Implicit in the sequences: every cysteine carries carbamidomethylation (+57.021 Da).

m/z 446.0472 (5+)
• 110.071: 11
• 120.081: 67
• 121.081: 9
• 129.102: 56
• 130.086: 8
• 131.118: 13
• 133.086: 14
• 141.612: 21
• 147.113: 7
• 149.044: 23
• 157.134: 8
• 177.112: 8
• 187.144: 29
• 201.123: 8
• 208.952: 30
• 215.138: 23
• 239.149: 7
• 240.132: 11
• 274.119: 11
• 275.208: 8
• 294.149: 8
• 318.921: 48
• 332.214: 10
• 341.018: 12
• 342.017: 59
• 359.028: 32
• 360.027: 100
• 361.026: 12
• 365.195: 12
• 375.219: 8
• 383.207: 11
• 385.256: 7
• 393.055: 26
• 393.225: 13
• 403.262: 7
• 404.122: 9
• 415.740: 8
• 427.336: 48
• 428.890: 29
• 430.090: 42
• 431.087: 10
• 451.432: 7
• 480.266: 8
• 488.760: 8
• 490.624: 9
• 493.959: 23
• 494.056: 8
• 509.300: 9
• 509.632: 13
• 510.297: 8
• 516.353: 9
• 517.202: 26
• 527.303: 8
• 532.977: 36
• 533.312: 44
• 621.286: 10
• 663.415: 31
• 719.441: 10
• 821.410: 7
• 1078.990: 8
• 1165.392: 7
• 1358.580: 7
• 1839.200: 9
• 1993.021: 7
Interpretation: LCENIAGHLKDAQIFIQKK
Est. probability: 0.99
PTMs: only the fixed ones; Theoretical neutral mass: 2225.1991 Da; From protein: Catalase (CAT, P04040); Protein's organism: Homo sapiens; Neutral mass: 2225.200 Da; Order not fixed by the main ion series: L1-C2, E3-N4, G7-I14
Annotation: 110.071 = imm(H); 120.081 = imm(F); 129.102 = y1-18; 130.086 = y1-17; 147.113 = y1; 274.119 = b2; 275.208 = y2; 332.214 = y5(2+); 385.256 = y3-18; 403.262 = y3; 404.122 = internal CEN; 509.300 = y13(3+); 509.632 = y13(3+)+i; 516.353 = y4; 517.202 = b4; 532.977 = y14(3+); 533.312 = y14(3+)+i; 663.415 = y5

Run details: The biological source of the sample is Homo sapiens. The study asks which proteins released by acute myeloid leukemia blasts, either as soluble secreted factors or in extracellular vesicles such as exosomes, might mediate apoptosis resistance as measured by the Anti-Apoptotic Index. This part holds 10 runs in two series (A and B, five each). Recorded for this sample: clinical group: acute myeloid leukemia; method: Q Exactive LC-MS/MS. The protein sample was treated with trypsin for digestion. Fragmentation technique: HCD.